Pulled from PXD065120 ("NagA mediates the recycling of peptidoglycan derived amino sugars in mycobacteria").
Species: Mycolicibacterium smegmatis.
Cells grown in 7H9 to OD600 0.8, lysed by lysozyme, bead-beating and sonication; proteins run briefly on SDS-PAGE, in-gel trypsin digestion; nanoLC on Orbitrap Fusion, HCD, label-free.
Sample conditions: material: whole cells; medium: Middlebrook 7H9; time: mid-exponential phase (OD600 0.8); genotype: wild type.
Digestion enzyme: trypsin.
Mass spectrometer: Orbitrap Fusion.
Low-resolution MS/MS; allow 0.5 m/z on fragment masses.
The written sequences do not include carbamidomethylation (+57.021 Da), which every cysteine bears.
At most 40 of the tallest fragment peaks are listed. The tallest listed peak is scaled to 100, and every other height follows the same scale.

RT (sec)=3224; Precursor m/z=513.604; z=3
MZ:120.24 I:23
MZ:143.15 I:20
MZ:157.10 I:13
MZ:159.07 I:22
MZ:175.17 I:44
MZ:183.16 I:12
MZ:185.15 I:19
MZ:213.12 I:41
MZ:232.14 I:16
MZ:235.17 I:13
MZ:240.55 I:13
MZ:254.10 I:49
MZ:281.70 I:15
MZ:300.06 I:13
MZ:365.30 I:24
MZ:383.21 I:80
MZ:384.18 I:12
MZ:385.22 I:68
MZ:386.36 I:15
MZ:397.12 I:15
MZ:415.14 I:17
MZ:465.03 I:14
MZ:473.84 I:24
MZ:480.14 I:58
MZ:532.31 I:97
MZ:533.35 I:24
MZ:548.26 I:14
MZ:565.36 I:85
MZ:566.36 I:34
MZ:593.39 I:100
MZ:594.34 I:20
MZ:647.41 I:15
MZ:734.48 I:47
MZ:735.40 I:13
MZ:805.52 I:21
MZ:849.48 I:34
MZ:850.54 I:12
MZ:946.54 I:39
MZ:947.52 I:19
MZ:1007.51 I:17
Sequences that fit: {"RPEPLPDSDFPLR": "almost certain, 99%"}
Calculated mass: 1537.7889 Da; Explained intensity: 73%; Bond coverage: 9 of 12; Neutral mass: 1537.790 Da
Explained peaks:
593.39  b_5
532.31  y_4
565.36  a_5
383.21  b_3
385.22  y_3
254.10  b_2
734.48  y_6
175.17  y_1
946.54  y_8
849.48  y_7
473.84  y_8++
365.30  b_3-H2O
533.35  y_4 M+1
120.24  immonium F
805.52  b_7
594.34  b_5 M+1
947.52  y_8 M+1
1007.51  b_9
386.36  y_3 M+1
647.41  y_5
157.10  y_1-H2O
735.40  y_6 M+1
850.54  y_7 M+1
384.18  b_3 M+1